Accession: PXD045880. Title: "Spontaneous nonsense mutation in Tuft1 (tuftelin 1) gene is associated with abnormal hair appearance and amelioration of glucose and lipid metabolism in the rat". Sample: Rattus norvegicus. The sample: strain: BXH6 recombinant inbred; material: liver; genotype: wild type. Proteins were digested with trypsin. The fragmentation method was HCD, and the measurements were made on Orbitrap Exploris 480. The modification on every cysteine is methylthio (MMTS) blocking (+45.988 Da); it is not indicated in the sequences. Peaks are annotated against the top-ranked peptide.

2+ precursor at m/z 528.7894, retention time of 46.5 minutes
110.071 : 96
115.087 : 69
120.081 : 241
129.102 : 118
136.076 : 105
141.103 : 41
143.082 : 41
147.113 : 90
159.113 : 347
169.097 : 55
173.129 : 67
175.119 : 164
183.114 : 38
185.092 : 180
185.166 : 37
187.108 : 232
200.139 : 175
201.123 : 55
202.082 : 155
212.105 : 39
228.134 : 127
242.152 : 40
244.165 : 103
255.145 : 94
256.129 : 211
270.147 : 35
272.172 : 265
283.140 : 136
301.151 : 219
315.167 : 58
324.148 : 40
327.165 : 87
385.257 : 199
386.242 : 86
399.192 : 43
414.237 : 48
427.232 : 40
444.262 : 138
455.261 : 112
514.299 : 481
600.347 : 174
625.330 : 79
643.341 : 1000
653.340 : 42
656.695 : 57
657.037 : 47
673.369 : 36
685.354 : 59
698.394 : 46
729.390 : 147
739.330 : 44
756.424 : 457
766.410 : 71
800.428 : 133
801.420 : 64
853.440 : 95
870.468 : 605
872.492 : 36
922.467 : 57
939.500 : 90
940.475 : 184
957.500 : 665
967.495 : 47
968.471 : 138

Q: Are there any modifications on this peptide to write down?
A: No, none to report.

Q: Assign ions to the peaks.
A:
175.12,y1+ +R
272.17,y2+ +P
385.26,y3+ +L
514.30,y4+ +E
643.34,y5+ +E
756.42,y6+ +L
870.47,y7+ +N
957.50,y8+ +S
187.11,b2+ +VS
301.15,b3+ +N
414.24,b4+ +L
255.15,y2-NH3+
625.33,y5-H2O+
853.44,y7-NH3+
940.48,y8-NH3+
169.10,b2-H2O+
283.14,b3-H2O+
159.11,a2+
386.24,a4+
200.14,NL-CO internal
202.08,SN internal
228.13,NL internal
315.17,SNL internal

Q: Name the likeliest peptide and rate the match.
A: VSNLEELPR - 0.99